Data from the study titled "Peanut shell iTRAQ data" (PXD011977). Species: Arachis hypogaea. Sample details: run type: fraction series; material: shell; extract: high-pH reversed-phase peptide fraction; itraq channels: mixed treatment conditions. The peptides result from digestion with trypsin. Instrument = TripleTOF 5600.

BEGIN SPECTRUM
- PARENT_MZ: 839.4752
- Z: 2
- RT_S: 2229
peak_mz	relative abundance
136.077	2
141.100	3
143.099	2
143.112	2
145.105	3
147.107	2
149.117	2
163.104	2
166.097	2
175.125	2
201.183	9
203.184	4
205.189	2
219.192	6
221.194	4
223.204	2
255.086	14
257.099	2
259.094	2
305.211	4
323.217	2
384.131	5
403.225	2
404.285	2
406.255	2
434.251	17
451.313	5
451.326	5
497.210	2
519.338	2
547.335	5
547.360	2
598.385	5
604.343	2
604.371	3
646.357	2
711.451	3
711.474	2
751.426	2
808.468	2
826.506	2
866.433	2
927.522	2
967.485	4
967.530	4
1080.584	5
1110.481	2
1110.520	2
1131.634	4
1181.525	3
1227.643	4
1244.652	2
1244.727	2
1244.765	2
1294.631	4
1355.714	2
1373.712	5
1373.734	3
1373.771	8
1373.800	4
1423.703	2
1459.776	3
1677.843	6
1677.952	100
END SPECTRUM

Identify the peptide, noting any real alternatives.
[iTRAQ8plex]-ELGFTDIFK[iTRAQ8plex]
Conf.: 99%

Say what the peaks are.
intact tag = 305.211, a1+ = 406.255, b1+ = 434.251, y1+ = 451.313, a2+ = 519.338, b2+ = 547.335, y2+ = 598.385, b3+ = 604.371, y3+ = 711.474, b4+ = 751.426, y4+ = 826.506, b6+ = 967.485, b7+ = 1080.584, y7+ = 1131.634, b8+ = 1227.643, y8+ = 1244.727, parent+ = 1677.952

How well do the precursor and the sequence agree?
Against the calculated m/z of 839.4872, the error is -14.3 ppm.